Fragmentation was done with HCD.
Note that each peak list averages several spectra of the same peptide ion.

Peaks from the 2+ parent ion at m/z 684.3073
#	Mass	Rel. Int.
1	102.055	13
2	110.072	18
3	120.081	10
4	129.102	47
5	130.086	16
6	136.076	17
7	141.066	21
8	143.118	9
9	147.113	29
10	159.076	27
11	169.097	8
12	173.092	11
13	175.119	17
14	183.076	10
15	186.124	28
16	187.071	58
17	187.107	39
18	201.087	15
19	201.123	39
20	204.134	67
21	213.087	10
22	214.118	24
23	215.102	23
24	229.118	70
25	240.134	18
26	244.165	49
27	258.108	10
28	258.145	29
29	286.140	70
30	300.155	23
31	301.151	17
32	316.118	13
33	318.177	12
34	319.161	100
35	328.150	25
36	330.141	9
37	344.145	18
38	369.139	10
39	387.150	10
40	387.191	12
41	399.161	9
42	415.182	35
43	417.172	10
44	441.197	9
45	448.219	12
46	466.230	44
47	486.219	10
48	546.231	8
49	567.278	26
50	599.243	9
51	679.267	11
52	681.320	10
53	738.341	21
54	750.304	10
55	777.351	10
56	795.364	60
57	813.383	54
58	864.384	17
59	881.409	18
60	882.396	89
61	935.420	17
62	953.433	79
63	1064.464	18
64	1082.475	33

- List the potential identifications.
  {"ADVEASGGNTFN[+0.9840]GK": 0.99}

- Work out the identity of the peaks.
  147.113 [y1], 204.134 [y2], 319.161 [y3], 466.230 [y4], 567.278 [y5], 681.320 [y6], 738.341 [y7], 795.364 [y8], 882.396 [y9], 953.433 [y10], 1082.475 [y11], 187.071 [b2], 286.140 [b3], 415.182 [b4], 486.219 [b5], 129.102 [y1-H2O], 130.086 [y1-NH3], 186.124 [y2-H2O], 187.107 [y2-NH3], 301.151 [y3-H2O], 448.219 [y4-H2O], 777.351 [y8-H2O], 864.384 [y9-H2O], 935.420 [y10-H2O], 1064.464 [y11-H2O], 159.076 [a2], 258.145 [a3], 387.191 [a4], 173.092 [internal EA-CO], 183.076 [internal EA-H2O], 201.087 [internal EA], 201.123 [internal VE-CO], 215.102 [internal DV], 229.118 [internal VE], 300.155 [internal VEA], 330.141 [internal GGNT], 344.145 [internal DVE], 102.055 [E immonium], 120.081 [F immonium]

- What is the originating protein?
  Flagellar L-ring protein (flgH, P0A6S0), residues 122 to 135.